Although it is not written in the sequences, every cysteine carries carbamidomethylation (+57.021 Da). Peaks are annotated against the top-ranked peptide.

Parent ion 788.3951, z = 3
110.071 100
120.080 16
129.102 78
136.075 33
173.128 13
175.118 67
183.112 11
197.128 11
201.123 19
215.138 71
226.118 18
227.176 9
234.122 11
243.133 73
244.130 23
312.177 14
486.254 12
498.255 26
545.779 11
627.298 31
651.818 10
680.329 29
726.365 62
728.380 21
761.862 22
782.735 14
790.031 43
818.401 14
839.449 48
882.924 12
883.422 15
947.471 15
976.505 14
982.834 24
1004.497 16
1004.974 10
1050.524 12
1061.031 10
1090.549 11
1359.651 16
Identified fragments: 175.118 is y1 +R, 312.177 is y2 +H, 498.255 is y3 +W, 627.298 is y4 +E, 726.365 is y5 +V, 839.449 is y6 +L, 976.505 is y7 +H, 1090.549 is y8 +N, 545.779 is y8^2+, 651.818 is y10^2+ +PD, 1359.651 is y11 +G, 680.329 is y11^2+, 761.862 is y12^2+ +Y, 818.401 is y13^2+ +L, 882.924 is y14^2+ +E, 1061.031 is y17^2+ +LDK, 243.133 is b2 +IE, 728.380 is b6, 215.138 is a2, 244.130 is internal DK, 486.254 is internal ELDK, 110.071 is immonium H, 136.075 is immonium Y, 883.422 is y14^2+ iso1
Suggested sequence: IELDKELYGPDNHLVEWHR, probability 0.99
PTMs: none; Mass error: -3.0 ppm; Explained intensity: 70%; Organism: Homo sapiens; Measured neutral mass: 2362.163 Da; Termini: one end was not made by the enzyme

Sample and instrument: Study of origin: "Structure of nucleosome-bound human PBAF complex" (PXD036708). Sample origin: Homo sapiens. The sample: strain: Expi293F; material: purified recombinant PBAF complex bound to acetylated nucleosome; treatment: DSS cross-linking with ADP-BeF3. enzyme=trypsin. Spectra were recorded on Q Exactive using HCD fragmentation.